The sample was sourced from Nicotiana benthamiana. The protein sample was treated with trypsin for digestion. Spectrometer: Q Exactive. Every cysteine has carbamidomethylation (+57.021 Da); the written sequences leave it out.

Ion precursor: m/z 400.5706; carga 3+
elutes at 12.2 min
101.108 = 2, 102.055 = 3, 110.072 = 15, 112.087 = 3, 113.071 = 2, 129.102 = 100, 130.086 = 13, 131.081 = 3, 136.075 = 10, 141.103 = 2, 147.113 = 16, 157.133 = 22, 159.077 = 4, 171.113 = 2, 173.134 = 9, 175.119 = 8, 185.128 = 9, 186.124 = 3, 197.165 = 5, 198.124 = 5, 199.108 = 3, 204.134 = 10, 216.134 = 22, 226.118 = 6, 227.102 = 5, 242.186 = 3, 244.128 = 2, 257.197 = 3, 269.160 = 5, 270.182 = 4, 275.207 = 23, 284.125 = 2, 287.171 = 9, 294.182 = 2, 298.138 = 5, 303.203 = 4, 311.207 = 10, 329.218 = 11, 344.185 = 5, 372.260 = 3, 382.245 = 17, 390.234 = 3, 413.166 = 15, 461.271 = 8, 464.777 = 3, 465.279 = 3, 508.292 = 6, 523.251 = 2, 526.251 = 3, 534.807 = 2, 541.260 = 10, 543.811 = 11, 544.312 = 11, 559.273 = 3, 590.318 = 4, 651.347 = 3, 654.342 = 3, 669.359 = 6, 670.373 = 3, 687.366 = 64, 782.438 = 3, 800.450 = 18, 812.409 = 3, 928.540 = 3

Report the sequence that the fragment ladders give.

Precursor (3+) at m/z 400.5706: neutral mass 1198.690 Da.

y ions read from the C-terminal end; the starting point is water plus a proton (19.018):
y1 147.113: +128.095 = K
y2 275.207: +128.094 = K
y3 390.234: +115.027 = D
y4 461.271: +71.037 = A
y5 590.318: +129.047 = E
y6 687.366: +97.048 = P
y7 800.450: +113.084 = L/I
y8 928.540: +128.090 = K
Gap between the last y ion and the whole peptide (MH+): 271.16 = a gap, not read here

Combined: [271.16]KLPEADKK. These steps give only the mass of each gap. L = Leu or Ile.

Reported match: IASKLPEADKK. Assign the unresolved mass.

271.16 = IAS (calculated 271.153)
Its calculated mass is 1198.692 Da, and the precursor gives 1198.690.

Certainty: 0.99
Matched peaks:
ion	m/z
y1	147.11
y2	275.21
y3	390.23
y4	461.27
y5	590.32
y6	687.37
y6++	344.19
y7	800.45
y8	928.54
y8++	464.78
y9++	508.29
y10++	543.81
b2	185.13
y1-H2O	129.10
y1-NH3	130.09
y2-H2O	257.20
y6-H2O	669.36
y7-H2O	782.44
y10-H2O++	534.81
b4-H2O	382.25
a2	157.13
int. AS-CO	131.08
int. AS	159.08
int. SK-H2O	198.12
int. PE-CO	199.11
int. SK	216.13
int. PE	227.10
int. KL	242.19
int. DK	244.13
int. ASK-H2O	269.16
int. ASK	287.17
int. PEA	298.14
int. SKL-H2O	311.21
int. SKL	329.22
int. PEAD	413.17
int. PEADK	541.26
immonium K	101.11
immonium E	102.06
y10++ 13C	544.31